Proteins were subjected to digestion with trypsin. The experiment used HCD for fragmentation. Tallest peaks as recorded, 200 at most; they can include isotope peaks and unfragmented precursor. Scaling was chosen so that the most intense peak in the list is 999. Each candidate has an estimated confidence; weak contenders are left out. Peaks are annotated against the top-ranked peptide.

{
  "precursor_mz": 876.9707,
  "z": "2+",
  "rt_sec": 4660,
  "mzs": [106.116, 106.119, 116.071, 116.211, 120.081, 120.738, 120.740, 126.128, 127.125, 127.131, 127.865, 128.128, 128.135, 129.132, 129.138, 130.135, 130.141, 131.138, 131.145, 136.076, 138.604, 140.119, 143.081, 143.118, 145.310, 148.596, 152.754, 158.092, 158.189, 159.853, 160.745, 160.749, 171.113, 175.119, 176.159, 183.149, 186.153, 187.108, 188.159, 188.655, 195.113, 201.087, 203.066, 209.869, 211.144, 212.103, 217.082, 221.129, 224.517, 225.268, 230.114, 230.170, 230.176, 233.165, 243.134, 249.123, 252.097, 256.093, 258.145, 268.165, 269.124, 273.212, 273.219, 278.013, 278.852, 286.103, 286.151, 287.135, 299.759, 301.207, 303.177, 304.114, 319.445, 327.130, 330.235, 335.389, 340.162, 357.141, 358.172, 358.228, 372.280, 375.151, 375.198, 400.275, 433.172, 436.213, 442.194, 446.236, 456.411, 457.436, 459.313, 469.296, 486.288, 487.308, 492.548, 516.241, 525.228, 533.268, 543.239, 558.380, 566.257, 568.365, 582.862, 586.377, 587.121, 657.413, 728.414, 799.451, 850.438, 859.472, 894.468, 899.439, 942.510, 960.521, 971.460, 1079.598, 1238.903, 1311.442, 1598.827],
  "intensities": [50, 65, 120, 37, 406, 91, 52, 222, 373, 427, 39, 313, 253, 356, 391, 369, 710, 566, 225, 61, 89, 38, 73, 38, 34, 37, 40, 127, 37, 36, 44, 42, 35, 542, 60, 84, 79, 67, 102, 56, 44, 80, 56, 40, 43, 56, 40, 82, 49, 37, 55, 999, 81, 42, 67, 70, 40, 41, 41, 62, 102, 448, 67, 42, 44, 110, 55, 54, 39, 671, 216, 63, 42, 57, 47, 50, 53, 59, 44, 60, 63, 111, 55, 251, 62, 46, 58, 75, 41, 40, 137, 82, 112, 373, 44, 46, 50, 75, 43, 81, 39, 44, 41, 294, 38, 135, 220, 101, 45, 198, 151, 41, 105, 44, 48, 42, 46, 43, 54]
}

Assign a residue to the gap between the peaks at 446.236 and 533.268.
For a gap of 87.032, the match is serine (S), with residue mass 87.032.

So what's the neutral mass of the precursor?
Subtract 1.00728 from the m/z and multiply the result by 2: 1751.927 Da.

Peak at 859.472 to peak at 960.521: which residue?
Spacing 101.049 -> threonine (T), residue mass 101.048.

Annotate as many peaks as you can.
ion	m/z
y1+ +R	175.119
y3+ +AE	375.198
y4+ +A	446.236
y5+ +S	533.268
y8+ +TFI	894.468
b1+ +[TMT6plex]-A	301.207
b2+ +V	400.275
b3+ +S	487.308
b4+ +V	586.377
b5+ +A	657.413
b7+ +SD	859.472
b8+ +T	960.521
y1-NH3+	158.092
y2-H2O+	286.151
y2-NH3+	287.135
y3-NH3+	358.172
y5-NH3+	516.241
b3-H2O+	469.296
b4-H2O+	568.365
b8-H2O+	942.510
a1+	273.212
a2+	372.280
a3+	459.313
a4+	558.380
AA internal	143.081
VA-CO internal	143.118
VA internal	171.113
VS internal	187.108
AE internal	201.087
SD internal	203.066
SAA-H2O internal	212.103
DT internal	217.082
TF-CO internal	221.129
SAA internal	230.114
TF internal	249.123
SVA internal	258.145
SDT-H2O internal	286.103
SDT internal	304.114
ASDT internal	375.151
immonium F	120.081
intact tag	230.170
reporter	126.128
reporter	127.125
reporter	127.131
reporter	128.128
reporter	128.135
reporter	129.132
reporter	129.138
reporter	130.135
reporter	130.141
reporter	131.138
reporter	131.145

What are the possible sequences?
[TMT6plex]-AVSVASDTFISAAER - firm, 99%

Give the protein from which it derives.
Proteasome subunit beta type-1 (Prosbeta6, P40304), residues 193 to 207.

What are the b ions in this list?
b1, b2, b3, b4, b5, b7 and b8.

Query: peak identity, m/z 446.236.
At m/z 446.236 the ion is y4+, which denotes the last 4 residues (AAER), charge 1+.